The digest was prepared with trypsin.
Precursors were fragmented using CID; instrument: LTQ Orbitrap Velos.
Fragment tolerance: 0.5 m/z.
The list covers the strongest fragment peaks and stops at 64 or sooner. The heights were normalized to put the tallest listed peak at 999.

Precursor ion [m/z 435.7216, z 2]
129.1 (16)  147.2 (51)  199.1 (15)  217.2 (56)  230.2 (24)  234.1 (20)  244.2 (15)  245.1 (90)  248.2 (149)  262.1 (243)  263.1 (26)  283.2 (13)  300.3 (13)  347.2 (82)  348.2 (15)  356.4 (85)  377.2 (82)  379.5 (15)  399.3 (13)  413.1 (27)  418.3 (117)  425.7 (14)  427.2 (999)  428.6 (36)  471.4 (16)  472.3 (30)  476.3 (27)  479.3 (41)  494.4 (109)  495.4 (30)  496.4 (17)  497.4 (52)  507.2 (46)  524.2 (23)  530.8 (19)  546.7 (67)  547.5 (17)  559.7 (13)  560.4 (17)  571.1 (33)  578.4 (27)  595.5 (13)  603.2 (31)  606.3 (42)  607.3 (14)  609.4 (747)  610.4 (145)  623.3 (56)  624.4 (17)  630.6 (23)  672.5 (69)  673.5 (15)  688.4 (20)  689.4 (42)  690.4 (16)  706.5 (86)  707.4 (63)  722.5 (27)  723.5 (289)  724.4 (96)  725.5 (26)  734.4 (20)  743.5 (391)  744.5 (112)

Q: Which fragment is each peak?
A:
* 147.2 = y1
* 248.2 = y2
* 347.2 = y3
* 494.4 = y4
* 609.4 = y5
* 723.5 = y6
* 262.1 = b2
* 377.2 = b3
* 524.2 = b4
* 623.3 = b5
* 230.2 = y2-H2O
* 476.3 = y4-H2O
* 245.1 = b2-NH3
* 507.2 = b4-NH3
* 606.3 = b5-NH3
* 706.5 = b6-H2O or y6-NH3
* 495.4 = y4 isotope
* 607.3 = b5-NH3 isotope
* 610.4 = y5 isotope
* 624.4 = b5 isotope

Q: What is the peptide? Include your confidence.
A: FNDFVTK
ID confidence: very strong, 99%

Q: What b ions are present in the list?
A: b2, b3, b4 and b5.

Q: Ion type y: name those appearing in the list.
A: y1, y2, y3, y4, y5 and y6.

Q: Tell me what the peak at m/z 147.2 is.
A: m/z 147.2 is due to y1, that is, the last residue (K), charge 1+.

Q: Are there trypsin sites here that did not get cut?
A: No missed sites.